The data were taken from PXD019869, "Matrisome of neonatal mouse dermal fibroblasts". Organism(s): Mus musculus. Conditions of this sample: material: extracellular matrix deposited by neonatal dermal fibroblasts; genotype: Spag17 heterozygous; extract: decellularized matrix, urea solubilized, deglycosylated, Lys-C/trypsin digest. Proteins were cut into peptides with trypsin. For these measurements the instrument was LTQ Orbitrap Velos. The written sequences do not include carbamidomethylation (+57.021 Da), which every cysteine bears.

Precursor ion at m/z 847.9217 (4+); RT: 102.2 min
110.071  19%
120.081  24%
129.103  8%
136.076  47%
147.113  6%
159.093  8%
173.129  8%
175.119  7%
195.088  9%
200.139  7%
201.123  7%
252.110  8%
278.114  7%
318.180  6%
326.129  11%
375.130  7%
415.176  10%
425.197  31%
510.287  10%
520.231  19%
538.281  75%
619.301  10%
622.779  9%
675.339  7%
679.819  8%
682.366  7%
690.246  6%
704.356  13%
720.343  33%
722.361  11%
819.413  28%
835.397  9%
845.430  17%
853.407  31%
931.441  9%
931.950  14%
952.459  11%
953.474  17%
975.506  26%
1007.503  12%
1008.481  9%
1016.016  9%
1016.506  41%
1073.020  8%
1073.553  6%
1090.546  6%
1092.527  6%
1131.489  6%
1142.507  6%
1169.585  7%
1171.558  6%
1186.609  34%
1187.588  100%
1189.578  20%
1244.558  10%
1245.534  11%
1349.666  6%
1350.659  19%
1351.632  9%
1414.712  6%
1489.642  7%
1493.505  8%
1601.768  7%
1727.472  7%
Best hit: HGMVIPSMYNNLGLFINHYPN[Deamidated]GVVTVNCAR
Confidence: 90%
Formula: C150H230N42O42S3
Monoisotopic mass: 3387.6315 Da
Backbone bonds with an ion: 18 of 29
Protein: Periostin (Postn, Q62009)
Residues: 183-212
Ion assignments: 110.071: immonium H, 120.081: immonium F, 136.076: immonium Y, 173.129: internal-VT-CO, 175.119: y_1, 195.088: b_2, 201.123: internal-VT, 252.110: y_4-NH3++, 278.114: internal-YN, 318.180: internal-GLF, 326.129: b_3, 415.176: internal-NHY, 425.197: b_4, 510.287: a_5, 520.231: y_4, 538.281: b_5, 619.301: y_5, 622.779: b_11++, 704.356: b_7-H2O, 720.343: y_6, 722.361: b_7, 819.413: y_7, 835.397: b_8-H2O, 853.407: b_8, 975.506: y_9, 1007.503: y_18-H2O++, 1016.506: y_18++, 1090.546: y_10, 1092.527: b_19-H2O++, 1169.585: y_11-H2O, 1187.588: y_11, 1244.558: b_11, 1350.659: y_12, 1601.768: y_14